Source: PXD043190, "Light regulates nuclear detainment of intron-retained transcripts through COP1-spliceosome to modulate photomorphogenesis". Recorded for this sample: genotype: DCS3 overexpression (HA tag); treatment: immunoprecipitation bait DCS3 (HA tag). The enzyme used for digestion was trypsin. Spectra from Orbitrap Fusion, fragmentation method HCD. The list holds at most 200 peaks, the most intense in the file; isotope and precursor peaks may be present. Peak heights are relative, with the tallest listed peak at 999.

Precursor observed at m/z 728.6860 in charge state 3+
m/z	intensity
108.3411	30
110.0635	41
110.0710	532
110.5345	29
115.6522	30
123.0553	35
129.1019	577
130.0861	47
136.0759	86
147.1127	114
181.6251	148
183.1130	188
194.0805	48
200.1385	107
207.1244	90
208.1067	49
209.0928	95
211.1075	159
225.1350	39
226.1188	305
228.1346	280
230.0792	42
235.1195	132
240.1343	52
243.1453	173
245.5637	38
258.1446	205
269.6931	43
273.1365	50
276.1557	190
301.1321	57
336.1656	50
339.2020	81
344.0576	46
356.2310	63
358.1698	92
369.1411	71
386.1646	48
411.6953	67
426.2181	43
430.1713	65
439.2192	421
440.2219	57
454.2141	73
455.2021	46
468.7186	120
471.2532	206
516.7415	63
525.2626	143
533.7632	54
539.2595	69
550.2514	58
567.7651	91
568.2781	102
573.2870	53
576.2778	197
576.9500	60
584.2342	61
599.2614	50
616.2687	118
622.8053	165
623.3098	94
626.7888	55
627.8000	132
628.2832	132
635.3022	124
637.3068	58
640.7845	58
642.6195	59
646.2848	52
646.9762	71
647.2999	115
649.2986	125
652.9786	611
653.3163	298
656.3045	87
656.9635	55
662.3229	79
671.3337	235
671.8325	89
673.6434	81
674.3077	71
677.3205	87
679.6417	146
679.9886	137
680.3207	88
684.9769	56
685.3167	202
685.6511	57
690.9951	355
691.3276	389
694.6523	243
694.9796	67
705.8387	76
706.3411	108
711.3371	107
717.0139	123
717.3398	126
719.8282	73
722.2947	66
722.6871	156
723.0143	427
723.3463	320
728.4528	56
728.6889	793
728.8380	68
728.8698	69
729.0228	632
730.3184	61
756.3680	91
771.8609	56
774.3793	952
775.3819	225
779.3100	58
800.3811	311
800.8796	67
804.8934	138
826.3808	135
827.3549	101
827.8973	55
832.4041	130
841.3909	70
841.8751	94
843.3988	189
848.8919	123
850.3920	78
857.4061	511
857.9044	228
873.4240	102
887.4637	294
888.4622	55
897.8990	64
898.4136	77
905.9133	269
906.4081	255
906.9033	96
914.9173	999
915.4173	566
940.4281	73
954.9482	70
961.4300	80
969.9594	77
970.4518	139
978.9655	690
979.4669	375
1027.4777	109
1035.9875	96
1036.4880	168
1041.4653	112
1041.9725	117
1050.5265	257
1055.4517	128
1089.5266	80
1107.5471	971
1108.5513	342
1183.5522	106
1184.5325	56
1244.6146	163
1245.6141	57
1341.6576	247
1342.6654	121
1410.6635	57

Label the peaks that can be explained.
- 110.0710: immonium H
- 129.1019: y1-18
- 130.0861: y1-17
- 136.0759: immonium Y
- 147.1127: y1
- 200.1385: a2
- 207.1244: int. PH-28
- 211.1075: b2-17
- 228.1346: b2
- 230.0792: int. DN
- 235.1195: int. PH
- 243.1453: int. NK
- 258.1446: y2-18
- 273.1365: int. HY-28
- 276.1557: y2
- 301.1321: int. HY
- 336.1656: int. PTH
- 339.2020: b3-17
- 356.2310: b3
- 358.1698: int. NKD
- 430.1713: int. HYE
- 439.2192: y3
- 440.2219: y3 iso1
- 455.2021: int. PHGY
- 471.2532: b4
- 539.2595: b10(2+)
- 567.7651: b11(2+)
- 568.2781: b5-17
- 576.2778: y4
- 622.8053: y10(2+)
- 623.3098: y10(2+) iso1
- 640.7845: b12-17(2+)
- 649.2986: b12(2+)
- 652.9786: y17(3+)
- 653.3163: y17(3+) iso1
- 662.3229: y11-18(2+)
- 671.3337: y11(2+)
- 671.8325: y11(2+) iso1
- 677.3205: y5
- 690.9951: y18(3+)
- 691.3276: y18(3+) iso1
- 705.8387: b13(2+)
- 706.3411: b13(2+) iso1
- 711.3371: b7-18
- 722.6871: parent-18(3+)
- 723.0143: parent-17(3+)
- 723.3463: parent-17(3+) iso1
- 728.6889: parent(3+)
- 729.0228: parent(3+) iso1
- 756.3680: y6-18
- 774.3793: y6
- 775.3819: y6 iso1
- 800.3811: y14(2+)
- 800.8796: y14(2+) iso1
- 804.8934: b15(2+)
- 843.3988: b8
- 848.8919: y15-17(2+)
- 857.4061: y15(2+)
- 857.9044: y15(2+) iso1
- 873.4240: b16(2+)
- 887.4637: y7
- 888.4622: y7 iso1
- 905.9133: y16-18(2+)
- 906.4081: y16-18(2+) iso1
- 906.9033: y16-18(2+) iso2
- 914.9173: y16(2+)
- 915.4173: y16(2+) iso1
- 954.9482: b17(2+)
- 969.9594: y17-18(2+)
- 970.4518: y17-17(2+)
- 978.9655: y17(2+)
- 979.4669: y17(2+) iso1
- 1027.4777: y18-17(2+)
- 1035.9875: y18(2+)
- 1036.4880: y18(2+) iso1
- 1050.5265: y8
- 1089.5266: y9-18
- 1107.5471: y9
- 1108.5513: y9 iso1
- 1244.6146: y10
- 1245.6141: y10 iso1
- 1341.6576: y11
- 1342.6654: y11 iso1
- 1410.6635: b13

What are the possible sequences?
1. LNKDNGSNPHGYLPTHYEK | confident